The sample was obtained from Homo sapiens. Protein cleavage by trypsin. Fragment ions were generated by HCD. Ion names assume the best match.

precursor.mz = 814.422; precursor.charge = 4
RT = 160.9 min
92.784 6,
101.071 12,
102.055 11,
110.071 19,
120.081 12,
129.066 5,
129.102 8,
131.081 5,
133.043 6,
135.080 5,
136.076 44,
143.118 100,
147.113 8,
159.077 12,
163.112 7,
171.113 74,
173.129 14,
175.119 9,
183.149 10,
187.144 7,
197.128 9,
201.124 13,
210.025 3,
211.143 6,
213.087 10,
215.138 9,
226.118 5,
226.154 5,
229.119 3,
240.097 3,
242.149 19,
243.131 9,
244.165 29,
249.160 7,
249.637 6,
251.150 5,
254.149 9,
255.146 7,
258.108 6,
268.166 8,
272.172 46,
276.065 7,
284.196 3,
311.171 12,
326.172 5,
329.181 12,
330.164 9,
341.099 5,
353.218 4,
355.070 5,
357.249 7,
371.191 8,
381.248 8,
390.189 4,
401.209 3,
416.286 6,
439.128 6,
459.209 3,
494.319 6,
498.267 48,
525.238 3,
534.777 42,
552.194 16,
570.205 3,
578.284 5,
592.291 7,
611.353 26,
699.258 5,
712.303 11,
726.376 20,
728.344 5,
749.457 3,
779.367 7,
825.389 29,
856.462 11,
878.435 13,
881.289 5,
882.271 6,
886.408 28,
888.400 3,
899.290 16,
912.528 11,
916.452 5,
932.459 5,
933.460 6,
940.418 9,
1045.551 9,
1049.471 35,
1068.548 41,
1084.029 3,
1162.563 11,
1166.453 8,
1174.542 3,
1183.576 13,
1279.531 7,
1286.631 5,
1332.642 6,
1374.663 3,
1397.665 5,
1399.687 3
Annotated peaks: 147.113 y1 | 244.165 y2 | 357.249 y3 | 856.462 y7 | 1068.548 y9 | 534.777 y9^2+ | 1183.576 y10 | 592.291 y10^2+ | 171.113 b2 | 242.149 b3 | 329.181 b4 | 129.102 y1-H2O | 226.154 y2-H2O | 932.459 y16-H2O^2+ | 311.171 b4-H2O | 143.118 a2 | 326.172 internal LDP | 330.164 internal SLE | 371.191 internal LEQ | 459.209 internal ETLD | 712.303 internal PDSFQH | 101.071 immonium Q | 102.055 immonium E | 110.071 immonium H | 120.081 immonium F | 136.076 immonium Y
Best candidate: GLASLEQLYLHFNQIETLDPDSFQHLPK isolated at M+1
Assignment confidence: more likely than not, 80%
Close rivals: another sequence or form (less likely, 20%)
Measured neutral mass: 3253.659 Da (M+1 peak)